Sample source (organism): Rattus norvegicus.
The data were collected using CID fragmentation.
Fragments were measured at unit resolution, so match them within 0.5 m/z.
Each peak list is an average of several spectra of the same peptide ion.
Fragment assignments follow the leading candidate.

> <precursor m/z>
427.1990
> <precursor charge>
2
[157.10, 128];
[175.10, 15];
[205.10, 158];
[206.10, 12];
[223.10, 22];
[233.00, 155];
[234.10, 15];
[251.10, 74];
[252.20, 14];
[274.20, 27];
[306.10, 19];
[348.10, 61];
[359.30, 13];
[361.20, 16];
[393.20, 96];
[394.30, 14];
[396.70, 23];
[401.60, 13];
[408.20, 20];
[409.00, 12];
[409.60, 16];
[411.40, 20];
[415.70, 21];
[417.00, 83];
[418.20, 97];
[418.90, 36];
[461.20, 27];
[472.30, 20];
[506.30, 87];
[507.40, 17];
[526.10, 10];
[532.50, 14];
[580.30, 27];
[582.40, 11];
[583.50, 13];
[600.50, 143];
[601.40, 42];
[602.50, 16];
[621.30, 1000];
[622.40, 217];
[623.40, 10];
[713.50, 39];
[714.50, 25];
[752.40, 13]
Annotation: 393.20 = y3, 506.30 = y4, 621.30 = y5, 233.00 = b2, 348.10 = b3, 461.20 = b4, 157.10 = y1-H2O, 205.10 = a2, 418.20 = p-H2O 2+, 394.30 = y3 13C, 507.40 = y4 13C, 622.40 = y5 13C
Peptide call: TMDLSMR
Confidence: 99%
Mods: none | Explained intensity: 71% | Backbone bonds with an ion: 3 of 6 | Protein: Alpha-S2-casein-like B (Csn1s2b, Q8CGR3) | Residues: 107-113 | Residues the ladder does not order: T1-M2, S5-R7